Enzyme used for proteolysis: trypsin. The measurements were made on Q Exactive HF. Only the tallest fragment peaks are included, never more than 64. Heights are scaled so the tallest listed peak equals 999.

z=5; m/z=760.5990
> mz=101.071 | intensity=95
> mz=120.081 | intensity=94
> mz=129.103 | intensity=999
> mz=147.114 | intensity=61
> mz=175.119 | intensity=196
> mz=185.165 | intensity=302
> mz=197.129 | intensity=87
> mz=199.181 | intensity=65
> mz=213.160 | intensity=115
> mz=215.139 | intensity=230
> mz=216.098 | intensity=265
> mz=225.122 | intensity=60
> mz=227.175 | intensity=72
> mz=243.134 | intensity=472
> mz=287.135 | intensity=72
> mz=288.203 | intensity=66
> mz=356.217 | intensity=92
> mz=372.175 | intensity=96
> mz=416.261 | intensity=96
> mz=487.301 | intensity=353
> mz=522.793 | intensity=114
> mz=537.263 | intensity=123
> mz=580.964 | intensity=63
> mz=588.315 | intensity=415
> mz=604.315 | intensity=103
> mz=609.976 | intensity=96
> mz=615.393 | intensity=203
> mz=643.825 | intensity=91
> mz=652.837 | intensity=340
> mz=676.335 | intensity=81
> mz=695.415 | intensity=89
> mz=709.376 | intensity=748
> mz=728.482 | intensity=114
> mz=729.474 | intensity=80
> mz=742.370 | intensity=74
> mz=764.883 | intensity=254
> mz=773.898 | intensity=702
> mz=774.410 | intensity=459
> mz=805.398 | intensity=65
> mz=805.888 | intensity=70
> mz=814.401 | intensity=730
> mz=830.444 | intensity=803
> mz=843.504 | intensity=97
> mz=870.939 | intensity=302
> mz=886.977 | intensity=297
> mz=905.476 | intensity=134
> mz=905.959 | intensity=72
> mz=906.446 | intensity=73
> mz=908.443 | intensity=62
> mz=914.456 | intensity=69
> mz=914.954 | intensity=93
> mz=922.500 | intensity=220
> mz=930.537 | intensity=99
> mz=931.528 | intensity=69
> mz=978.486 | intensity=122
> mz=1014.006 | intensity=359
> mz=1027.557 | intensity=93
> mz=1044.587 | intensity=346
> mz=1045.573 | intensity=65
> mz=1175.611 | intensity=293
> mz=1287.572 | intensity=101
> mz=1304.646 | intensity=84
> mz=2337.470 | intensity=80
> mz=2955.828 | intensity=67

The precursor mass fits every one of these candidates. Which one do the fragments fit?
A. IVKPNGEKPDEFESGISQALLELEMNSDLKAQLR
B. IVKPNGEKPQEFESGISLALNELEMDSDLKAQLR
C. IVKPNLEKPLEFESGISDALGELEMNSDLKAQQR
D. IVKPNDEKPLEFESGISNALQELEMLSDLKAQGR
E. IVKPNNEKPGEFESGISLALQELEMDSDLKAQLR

A. Counting the matched b and y ions gives 30 for A, 11 for B, 2 for C, 2 for D and 10 for E.

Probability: 99%
Fragment annotation:
mz,ion
101.071,imm. Q
120.081,imm. F
175.119,y1
185.165,a2
199.181,internal LL-CO
213.160,b2
215.139,internal LE-CO
216.098,internal SQ
225.122,internal LE-H2O
227.175,internal LL
243.134,internal LE
287.135,internal SQA
288.203,y2
356.217,internal LLE
372.175,internal ELE
416.261,y3
487.301,y4
522.793,y9++
580.964,b16+++
588.315,y10++
604.315,b11++
609.976,b17+++
615.393,y5
643.825,y11-H2O++
652.837,y11++
676.335,b19+++
709.376,y12++
728.482,y6
742.370,b13++
764.883,y13-H2O++
773.898,y13++
805.398,b15-H2O++
805.888,b15-NH3++
814.401,b15++
830.444,y14++
843.504,y7
870.939,b16++
886.977,y15++
905.959,b17-NH3++
914.456,b17++
914.954,b17++ 13C
922.500,y16++
930.537,y8
978.486,b18++
1014.006,b19++
1027.557,y9-NH3
1044.587,y9
1175.611,y10
1304.646,y11